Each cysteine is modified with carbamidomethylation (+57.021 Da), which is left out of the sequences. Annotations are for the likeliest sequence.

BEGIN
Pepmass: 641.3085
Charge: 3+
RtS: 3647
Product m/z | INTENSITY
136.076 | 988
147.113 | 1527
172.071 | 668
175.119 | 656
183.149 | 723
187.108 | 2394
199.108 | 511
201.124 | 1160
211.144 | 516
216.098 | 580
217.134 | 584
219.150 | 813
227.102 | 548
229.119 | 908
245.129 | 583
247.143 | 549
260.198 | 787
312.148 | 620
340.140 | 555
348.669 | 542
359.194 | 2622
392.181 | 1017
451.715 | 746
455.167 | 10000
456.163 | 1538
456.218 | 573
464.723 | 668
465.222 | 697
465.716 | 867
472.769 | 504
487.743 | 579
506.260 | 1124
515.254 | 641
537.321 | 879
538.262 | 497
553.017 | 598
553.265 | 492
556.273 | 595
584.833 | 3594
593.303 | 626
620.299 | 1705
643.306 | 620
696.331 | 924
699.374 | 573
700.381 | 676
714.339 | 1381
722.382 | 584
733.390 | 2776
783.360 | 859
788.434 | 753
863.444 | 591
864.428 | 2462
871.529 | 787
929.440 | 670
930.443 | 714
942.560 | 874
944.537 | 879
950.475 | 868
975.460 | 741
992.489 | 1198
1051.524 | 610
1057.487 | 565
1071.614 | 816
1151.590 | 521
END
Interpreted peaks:
m/z 147.113: y1 +K
m/z 359.194: y3 +PD
m/z 506.260: y4 +F
m/z 620.299: y5 +N
m/z 733.390: y6 +L
m/z 864.428: y7 +M
m/z 992.489: y8 +Q
m/z 199.108: b2 +TP
m/z 556.273: b5 +QQT
m/z 643.306: b6 +S
m/z 714.339: b7 +A
m/z 929.440: b9 +SQ
m/z 1057.487: b10 +Q
m/z 975.460: y8-NH3
m/z 487.743: y8-H2O++
m/z 538.262: b5-H2O
m/z 696.331: b7-H2O
m/z 783.360: b8-H2O
m/z 930.443: b9 M+1
Peptide: TPQQTSASQQMLNFPDK selected as M+1 [0.90]
Chemical formula: C81H129N23O29S
Monoisotopic mass: 1919.9047 Da
Explained intensity: 32%
Bonds covered: 11 of 16
Source protein: SWI/SNF complex subunit SMARCC2 (SMARCC2, Q8TAQ2)
Measured neutral mass: 1920.904 Da (M+1 peak)
Order not fixed by the main ion series: T1-P2, Q3-T5, S8-Q9, P15-D16

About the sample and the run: Organism of origin: Homo sapiens. Sample conditions: strain: U2OS; treatment: hydroxyurea; time: 2 h; extract: His10-SUMO-2 conjugate purification (denaturing). The digest was prepared with trypsin. Dissociation method: HCD.